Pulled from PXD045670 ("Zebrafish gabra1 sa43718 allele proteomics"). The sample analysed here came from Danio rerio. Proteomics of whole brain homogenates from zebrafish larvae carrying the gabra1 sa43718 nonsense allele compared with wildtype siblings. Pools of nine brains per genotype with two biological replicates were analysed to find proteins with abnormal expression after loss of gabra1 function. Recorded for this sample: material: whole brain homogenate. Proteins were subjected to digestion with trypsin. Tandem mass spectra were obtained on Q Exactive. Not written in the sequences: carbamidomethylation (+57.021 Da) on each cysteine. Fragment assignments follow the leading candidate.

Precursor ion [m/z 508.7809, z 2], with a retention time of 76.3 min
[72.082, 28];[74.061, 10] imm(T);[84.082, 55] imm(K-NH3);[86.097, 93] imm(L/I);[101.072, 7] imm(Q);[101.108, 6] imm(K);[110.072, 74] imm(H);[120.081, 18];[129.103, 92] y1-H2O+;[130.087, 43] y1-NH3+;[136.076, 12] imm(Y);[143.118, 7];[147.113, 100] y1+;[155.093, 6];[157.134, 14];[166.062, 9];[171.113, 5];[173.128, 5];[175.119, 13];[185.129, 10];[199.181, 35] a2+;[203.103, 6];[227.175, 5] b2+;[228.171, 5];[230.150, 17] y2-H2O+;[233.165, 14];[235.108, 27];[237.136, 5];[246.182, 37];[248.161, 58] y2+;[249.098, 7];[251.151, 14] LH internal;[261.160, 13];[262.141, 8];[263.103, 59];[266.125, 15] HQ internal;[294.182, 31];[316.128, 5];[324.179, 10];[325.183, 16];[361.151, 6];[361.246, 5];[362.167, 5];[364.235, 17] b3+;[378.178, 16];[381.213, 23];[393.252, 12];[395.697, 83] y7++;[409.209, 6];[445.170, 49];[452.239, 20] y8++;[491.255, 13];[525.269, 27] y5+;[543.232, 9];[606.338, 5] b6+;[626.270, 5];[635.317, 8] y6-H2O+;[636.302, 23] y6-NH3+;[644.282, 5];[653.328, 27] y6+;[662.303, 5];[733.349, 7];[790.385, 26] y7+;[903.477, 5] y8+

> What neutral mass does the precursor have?
1015.547 Da, obtained as 2 × (m/z − 1.00728).

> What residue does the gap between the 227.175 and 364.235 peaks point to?
The difference is 137.060, which corresponds to histidine (H), residue mass 137.059.

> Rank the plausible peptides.
ILHQGGYTK (0.99)

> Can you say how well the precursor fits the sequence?
m/z calculated: 508.7798. Resulting error: +2.1 ppm.

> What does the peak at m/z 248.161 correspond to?
m/z 248.161 is due to y2+, that is, the last 2 residues (TK), charge 1+.

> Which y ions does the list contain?
y1, y2, y5, y6, y7 and y8.